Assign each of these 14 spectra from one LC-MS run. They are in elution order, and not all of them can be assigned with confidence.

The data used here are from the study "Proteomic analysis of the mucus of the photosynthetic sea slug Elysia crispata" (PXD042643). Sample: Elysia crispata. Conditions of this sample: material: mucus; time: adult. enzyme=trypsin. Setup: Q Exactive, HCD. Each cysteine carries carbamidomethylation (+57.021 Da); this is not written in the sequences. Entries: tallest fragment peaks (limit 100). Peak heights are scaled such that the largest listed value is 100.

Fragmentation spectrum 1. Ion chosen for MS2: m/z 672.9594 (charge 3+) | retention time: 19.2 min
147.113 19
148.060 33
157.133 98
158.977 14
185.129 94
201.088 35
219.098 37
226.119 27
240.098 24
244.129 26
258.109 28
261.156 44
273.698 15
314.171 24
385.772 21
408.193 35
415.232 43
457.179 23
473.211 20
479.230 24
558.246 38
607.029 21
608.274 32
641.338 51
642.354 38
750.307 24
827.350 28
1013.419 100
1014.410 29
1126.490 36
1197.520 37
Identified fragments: 147.113: y1 | 157.133: a2 | 185.129: b2 | 244.129: y2-NH3 | 261.156: y2 | 314.171: b3 | 408.193: y3 | 415.232: y4-CH4SO | 479.230: y4 | 608.274: y5
Likeliest peptide: LAEQAERYDDM[Oxidation]AEAM[Oxidation]NK
Est. probability: 0.90
Bonds covered: 7 of 16 | Protein's organism: Elysia crispata

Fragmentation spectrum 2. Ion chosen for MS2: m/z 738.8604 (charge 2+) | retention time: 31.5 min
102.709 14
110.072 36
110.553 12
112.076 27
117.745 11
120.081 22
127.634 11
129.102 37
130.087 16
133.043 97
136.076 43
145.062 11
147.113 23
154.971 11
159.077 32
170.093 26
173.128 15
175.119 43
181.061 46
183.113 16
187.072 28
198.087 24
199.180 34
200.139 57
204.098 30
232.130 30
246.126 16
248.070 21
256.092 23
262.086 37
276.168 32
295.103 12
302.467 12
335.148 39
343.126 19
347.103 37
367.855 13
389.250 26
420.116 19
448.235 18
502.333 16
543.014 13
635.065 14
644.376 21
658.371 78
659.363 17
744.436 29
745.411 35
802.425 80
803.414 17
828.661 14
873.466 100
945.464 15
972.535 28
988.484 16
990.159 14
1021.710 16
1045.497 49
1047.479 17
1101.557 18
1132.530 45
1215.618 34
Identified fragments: 175.119: y1 | 198.087: b2-CH4SO | 262.086: b2 | 276.168: y2 | 389.250: y3 | 502.333: y4 | 744.436: y6 | 873.466: y7 | 972.535: y8 | 1215.618: y10
Likeliest peptide: NM[Oxidation]NEVENQILTR
Est. probability: 0.99
Bonds covered: 8 of 11 | Protein's organism: Elysia crispata

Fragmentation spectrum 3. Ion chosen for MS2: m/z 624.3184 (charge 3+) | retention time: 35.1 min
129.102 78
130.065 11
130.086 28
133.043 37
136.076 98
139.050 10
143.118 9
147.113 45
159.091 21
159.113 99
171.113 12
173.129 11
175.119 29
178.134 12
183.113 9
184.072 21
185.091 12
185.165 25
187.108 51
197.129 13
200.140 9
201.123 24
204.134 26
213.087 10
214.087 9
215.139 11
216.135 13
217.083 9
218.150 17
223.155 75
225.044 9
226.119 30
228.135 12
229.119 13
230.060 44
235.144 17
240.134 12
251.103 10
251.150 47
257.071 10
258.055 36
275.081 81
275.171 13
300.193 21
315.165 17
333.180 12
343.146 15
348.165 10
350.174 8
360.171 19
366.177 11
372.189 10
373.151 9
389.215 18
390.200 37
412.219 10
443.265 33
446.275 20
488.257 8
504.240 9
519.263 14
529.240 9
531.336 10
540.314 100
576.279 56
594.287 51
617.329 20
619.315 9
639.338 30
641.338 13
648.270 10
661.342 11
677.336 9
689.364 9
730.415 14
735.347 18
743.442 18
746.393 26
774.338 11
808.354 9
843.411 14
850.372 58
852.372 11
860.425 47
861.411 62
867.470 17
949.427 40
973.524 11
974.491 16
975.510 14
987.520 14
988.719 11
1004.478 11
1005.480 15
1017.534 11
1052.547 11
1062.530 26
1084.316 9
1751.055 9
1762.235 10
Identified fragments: 129.102: y1-H2O | 130.086: y1-NH3 | 147.113: y1 | 200.140: y2-H2O | 201.123: y2-NH3 | 218.150: y2 | 223.155: a2 | 240.134: b4²⁺ | 251.150: b2 | 315.165: y3-NH3 | 348.165: b3-H2O | 366.177: b3 | 372.189: y4-NH3 | 389.215: y4 | 504.240: y5 | 576.279: b5-H2O | 594.287: b5 | 617.329: y6 | 639.338: y12²⁺ | 661.342: int PQNAHI | 730.415: y7 | 867.470: y8 | 1004.478: b9 | 1052.547: y10
Likeliest peptide: HIDIDPQNAHILDGNAK
Est. probability: 0.99
Bonds covered: 12 of 16 | Protein's organism: Elysia crispata

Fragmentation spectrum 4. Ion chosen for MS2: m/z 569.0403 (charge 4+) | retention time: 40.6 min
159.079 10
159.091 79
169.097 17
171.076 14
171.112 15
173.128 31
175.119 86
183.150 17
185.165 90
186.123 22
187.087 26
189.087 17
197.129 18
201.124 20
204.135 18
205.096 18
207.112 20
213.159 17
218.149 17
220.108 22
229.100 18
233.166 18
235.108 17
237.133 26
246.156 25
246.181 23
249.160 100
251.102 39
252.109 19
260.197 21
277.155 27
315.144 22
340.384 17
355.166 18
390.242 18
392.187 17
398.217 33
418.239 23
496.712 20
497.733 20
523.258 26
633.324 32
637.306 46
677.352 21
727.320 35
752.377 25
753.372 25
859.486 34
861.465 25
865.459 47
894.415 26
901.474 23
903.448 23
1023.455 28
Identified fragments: 175.119: y1 | 233.166: a2 | 246.156: y2 | 392.187: y3-NH3 | 398.217: b3 | 523.258: y4 | 637.306: y5 | 752.377: b6 | 865.459: b7 | 894.415: y8 | 1023.455: y9
Likeliest peptide: LFHPEQLISGKEDAANNYAR
Est. probability: 0.90
Bonds covered: 9 of 19

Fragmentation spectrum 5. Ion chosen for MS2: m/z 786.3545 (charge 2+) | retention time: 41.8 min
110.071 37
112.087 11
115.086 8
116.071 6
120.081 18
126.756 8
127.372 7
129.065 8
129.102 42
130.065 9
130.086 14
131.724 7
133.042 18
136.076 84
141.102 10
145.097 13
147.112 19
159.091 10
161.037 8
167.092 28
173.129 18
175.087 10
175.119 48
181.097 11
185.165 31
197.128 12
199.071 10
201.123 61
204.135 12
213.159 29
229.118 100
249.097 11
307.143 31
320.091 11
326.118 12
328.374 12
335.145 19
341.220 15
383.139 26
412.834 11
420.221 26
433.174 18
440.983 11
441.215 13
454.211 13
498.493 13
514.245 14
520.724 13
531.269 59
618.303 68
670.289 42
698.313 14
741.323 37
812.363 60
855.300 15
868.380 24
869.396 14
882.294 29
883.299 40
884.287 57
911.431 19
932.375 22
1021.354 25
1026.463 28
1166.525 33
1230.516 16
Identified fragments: 120.081: F immonium | 129.102: y1-H2O | 130.086: y1-NH3 | 133.042: C(cam) immonium | 147.112: y1 | 201.123: a2 | 229.118: b2 | 307.143: y2 | 320.091: int GM[Oxidation]D | 433.174: int IGM[Oxidation]D | 454.211: y3 | 670.289: y5 | 741.323: y6 | 812.363: y7 | 911.431: y8 | 1026.463: y9 | 1230.516: y11
Likeliest peptide: VEIGM[Oxidation]DVAASEFCK
Est. probability: 0.99
Bonds covered: 10 of 13 | Protein's organism: Elysia crispata

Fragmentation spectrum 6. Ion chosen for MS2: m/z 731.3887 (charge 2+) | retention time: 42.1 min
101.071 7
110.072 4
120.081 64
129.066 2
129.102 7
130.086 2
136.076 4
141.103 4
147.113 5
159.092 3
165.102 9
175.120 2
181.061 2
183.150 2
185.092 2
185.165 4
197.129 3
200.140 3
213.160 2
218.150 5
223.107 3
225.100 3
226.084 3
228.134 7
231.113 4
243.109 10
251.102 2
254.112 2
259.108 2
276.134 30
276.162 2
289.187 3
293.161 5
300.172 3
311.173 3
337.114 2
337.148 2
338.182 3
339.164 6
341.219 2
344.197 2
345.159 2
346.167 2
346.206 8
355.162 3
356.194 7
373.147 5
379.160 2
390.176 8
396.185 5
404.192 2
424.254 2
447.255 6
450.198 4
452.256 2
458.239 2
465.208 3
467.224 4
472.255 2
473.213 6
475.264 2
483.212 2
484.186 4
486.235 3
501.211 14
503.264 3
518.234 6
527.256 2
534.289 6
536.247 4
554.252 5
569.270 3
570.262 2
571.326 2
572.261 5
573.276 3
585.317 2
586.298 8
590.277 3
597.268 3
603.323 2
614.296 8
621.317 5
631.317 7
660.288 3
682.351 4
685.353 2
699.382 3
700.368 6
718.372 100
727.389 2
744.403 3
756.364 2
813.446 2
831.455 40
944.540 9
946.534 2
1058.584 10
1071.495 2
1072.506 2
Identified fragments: 101.071: a2 | 120.081: F immonium | 129.066: b2 | 129.102: y1-H2O | 130.086: y1-NH3 | 147.113: y1 | 185.092: int PS | 200.140: y2-H2O | 218.150: y2 | 228.134: int NI | 243.109: int QN | 276.134: b3 | 289.187: y3 | 341.219: int NII | 346.206: y4 | 356.194: int QNI | 390.176: int FQN | 404.192: b4 | 447.255: y5 | 501.211: b5-NH3 | 503.264: int FQNI | 518.234: b5 | 534.289: y6 | 585.317: y12-NH3²⁺ | 603.323: a6 | 614.296: b6-NH3 | 621.317: y7 | 631.317: b6 | 700.368: y8-H2O | 718.372: y8 | 744.403: b7 | 813.446: y9-H2O | 831.455: y9 | 944.540: y10 | 1058.584: y11
Likeliest peptide: GAFQNIIPSSTGAAK
Est. probability: 0.99
Bonds covered: 13 of 14 | Protein's organism: Elysia crispata

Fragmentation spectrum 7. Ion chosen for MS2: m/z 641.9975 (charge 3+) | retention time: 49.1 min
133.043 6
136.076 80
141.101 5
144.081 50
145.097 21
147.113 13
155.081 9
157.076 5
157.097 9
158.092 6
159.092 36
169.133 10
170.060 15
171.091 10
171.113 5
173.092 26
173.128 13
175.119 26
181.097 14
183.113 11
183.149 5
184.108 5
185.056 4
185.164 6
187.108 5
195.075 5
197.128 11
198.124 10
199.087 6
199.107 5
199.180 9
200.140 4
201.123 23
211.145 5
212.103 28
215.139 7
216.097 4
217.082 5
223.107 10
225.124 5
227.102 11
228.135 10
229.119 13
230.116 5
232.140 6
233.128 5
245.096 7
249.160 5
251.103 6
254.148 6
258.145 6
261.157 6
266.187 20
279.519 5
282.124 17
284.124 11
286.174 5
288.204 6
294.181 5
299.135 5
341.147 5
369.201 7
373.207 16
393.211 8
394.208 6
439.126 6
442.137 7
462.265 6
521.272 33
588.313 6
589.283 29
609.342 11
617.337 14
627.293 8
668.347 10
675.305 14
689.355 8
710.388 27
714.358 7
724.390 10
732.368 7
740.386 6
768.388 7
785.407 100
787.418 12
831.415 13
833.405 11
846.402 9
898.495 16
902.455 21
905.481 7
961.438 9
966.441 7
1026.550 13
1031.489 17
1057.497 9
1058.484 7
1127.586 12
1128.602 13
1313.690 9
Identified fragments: 136.076: Y immonium | 145.097: a2 | 155.081: b2-H2O | 158.092: y1-NH3 | 159.092: W immonium | 173.092: b2 | 175.119: y1 | 232.140: y2 | 254.148: int PVG | 286.174: b3 | 369.201: y3 | 393.211: y7²⁺ | 589.283: y5 | 627.293: int PNWTQ | 714.358: y12²⁺ | 768.388: y7-NH3 | 785.407: y7 | 898.495: y8 | 1026.550: y9 | 1127.586: y10 | 1313.690: y11
Likeliest peptide: TALNPNWTQLPVGYHGR
Est. probability: 0.99
Bonds covered: 12 of 16 | Protein's organism: Elysia crispata

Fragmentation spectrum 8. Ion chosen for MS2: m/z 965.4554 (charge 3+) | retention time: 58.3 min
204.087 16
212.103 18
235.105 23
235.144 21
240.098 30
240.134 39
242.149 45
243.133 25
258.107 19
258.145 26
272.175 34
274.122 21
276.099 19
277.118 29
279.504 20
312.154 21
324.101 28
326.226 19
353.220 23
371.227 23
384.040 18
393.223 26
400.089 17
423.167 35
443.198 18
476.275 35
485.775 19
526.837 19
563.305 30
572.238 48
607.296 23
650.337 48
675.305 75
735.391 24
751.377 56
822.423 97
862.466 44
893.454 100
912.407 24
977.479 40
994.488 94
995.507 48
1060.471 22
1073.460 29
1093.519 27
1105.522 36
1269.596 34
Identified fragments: 240.098: int EQ-H2O | 240.134: b2-H2O | 243.133: int LE | 258.107: int EQ | 258.145: b2 | 274.122: int LC | 276.099: int M[Oxidation]Q | 277.118: int FE | 324.101: int CY | 353.220: b3-H2O | 371.227: b3 | 423.167: int CYV | 476.275: y4 | 563.305: y5 | 650.337: y6 | 751.377: y7 | 822.423: y8 | 893.454: y9 | 977.479: y10-NH3 | 994.488: y10 | 1105.522: y11-NH3 | 1269.596: y12
Likeliest peptide: EKLCYVALDFEQEM[Oxidation]QTAATSSSLEK
Est. probability: 0.90
Bonds covered: 10 of 24

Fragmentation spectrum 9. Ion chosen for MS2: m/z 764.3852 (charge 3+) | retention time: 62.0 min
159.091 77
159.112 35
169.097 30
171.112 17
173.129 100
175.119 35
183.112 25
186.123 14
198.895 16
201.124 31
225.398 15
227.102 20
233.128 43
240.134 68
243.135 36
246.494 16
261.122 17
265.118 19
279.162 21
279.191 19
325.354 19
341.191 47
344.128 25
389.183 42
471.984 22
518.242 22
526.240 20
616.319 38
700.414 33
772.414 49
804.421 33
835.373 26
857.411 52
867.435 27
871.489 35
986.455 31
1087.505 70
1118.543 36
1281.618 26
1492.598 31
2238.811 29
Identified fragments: 169.097: b2 | 186.123: y2-H2O | 240.134: b3 | 341.191: y3 | 616.319: y5 | 772.414: y7 | 871.489: y8 | 1118.543: y10 | 1281.618: y11
Likeliest peptide: APAIGIDLGTTYSCVGVFQHGK
Est. probability: 0.90
Bonds covered: 8 of 21

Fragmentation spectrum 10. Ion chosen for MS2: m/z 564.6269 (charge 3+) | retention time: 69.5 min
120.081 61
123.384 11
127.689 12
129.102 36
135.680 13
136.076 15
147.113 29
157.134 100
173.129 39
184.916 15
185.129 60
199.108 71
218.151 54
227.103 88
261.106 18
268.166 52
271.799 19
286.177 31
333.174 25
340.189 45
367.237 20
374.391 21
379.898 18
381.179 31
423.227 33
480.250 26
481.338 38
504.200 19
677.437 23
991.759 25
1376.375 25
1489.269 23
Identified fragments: 120.081: F immonium | 129.102: y1-H2O | 147.113: y1 | 157.134: a2 | 185.129: b2 | 199.108: int PE-CO | 218.151: y2 | 227.103: int PE | 268.166: b3-H2O | 286.177: b3 | 333.174: y3 | 340.189: int PEL | 367.237: b4-H2O | 480.250: y4
Likeliest peptide: ALTVPELTQQMFDAK
Est. probability: 0.55
Not ruled out: AITVPELTQQMFDAK, probability 0.30

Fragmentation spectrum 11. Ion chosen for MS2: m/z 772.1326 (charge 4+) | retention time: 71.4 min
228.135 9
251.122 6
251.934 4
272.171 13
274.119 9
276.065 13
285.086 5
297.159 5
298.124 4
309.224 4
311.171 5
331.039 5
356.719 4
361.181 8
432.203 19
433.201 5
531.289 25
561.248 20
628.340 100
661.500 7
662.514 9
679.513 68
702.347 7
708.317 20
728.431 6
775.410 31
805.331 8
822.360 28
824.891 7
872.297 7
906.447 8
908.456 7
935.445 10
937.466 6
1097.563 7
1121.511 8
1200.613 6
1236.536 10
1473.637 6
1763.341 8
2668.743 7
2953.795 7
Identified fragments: 276.065: b2 | 361.181: y3 | 531.289: y5 | 628.340: y6 | 775.410: y7 | 906.447: y8
Likeliest peptide: CDVDIRKDLYANTVLSGGTTMFPGIADR
Est. probability: 0.60

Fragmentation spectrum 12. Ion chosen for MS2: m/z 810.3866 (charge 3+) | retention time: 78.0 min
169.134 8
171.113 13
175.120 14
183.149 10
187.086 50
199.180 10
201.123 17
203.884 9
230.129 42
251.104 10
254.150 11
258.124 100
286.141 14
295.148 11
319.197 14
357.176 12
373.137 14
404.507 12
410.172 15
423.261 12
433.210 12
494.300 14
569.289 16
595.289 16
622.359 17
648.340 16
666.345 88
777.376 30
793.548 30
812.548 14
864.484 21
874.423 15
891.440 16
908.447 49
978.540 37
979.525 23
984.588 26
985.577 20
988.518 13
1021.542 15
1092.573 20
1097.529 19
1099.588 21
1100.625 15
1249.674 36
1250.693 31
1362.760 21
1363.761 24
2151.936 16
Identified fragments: 286.141: b3 | 319.197: y3 | 373.137: int GDEA | 410.172: int DFF | 433.210: int FIGD | 569.289: y5 | 648.340: y6-H2O | 666.345: y6 | 777.376: y7-NH3 | 908.447: y8 | 1021.542: y9 | 1092.573: y10
Likeliest peptide: GVEDLDFFIGDEAINQPSYATK
Est. probability: 0.90
Bonds covered: 7 of 21 | Protein's organism: Elysia crispata

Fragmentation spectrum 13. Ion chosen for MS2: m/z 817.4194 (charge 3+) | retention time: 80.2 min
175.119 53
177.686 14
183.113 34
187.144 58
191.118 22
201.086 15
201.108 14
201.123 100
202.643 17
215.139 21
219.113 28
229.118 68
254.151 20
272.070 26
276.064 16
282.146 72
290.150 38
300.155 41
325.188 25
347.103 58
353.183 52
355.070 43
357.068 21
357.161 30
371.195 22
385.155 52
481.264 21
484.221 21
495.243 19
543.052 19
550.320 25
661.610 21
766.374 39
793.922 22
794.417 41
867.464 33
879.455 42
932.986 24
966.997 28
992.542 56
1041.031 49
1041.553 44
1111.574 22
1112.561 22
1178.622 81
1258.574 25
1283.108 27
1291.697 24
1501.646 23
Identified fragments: 175.119: y1 | 201.123: a2 | 229.118: b2 | 282.146: b3-H2O | 290.150: int AAF | 300.155: b3 | 353.183: b4-H2O | 371.195: b4 | 550.320: y9²⁺ | 793.922: y14²⁺ | 794.417: y14²⁺+i | 867.464: y15²⁺ | 966.997: y17²⁺ | 1111.574: y20²⁺
Likeliest peptide: EVAAFAQFGSDLDQATQNLLRR
Est. probability: 0.90
Bonds covered: 8 of 21 | Protein's organism: Elysia crispata

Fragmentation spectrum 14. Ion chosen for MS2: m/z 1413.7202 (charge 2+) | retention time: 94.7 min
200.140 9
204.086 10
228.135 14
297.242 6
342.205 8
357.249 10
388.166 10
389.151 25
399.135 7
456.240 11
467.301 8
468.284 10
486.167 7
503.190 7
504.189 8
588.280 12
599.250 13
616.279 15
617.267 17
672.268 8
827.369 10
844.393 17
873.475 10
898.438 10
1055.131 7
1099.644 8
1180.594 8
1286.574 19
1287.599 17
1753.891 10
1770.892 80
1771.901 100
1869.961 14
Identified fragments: 200.140: a2 | 228.135: b2 | 342.205: int DLI | 357.249: y3 | 388.166: b3 | 389.151: int LCD | 467.301: y4-H2O | 468.284: y4-NH3 | 486.167: b4-NH3 | 503.190: b4 | 588.280: a5 | 599.250: b5-NH3 | 616.279: b5 | 672.268: int PGLCED | 827.369: b7-NH3 | 844.393: b7 | 873.475: y8 | 1099.644: y10 | 1753.891: y16-NH3 | 1770.892: y16 | 1771.901: y16+i | 1869.961: y17
Likeliest peptide: NLCDLIDLVPGLCEDLLSSVDQPLK
Est. probability: 0.90
Bonds covered: 10 of 24 | Protein's organism: Elysia crispata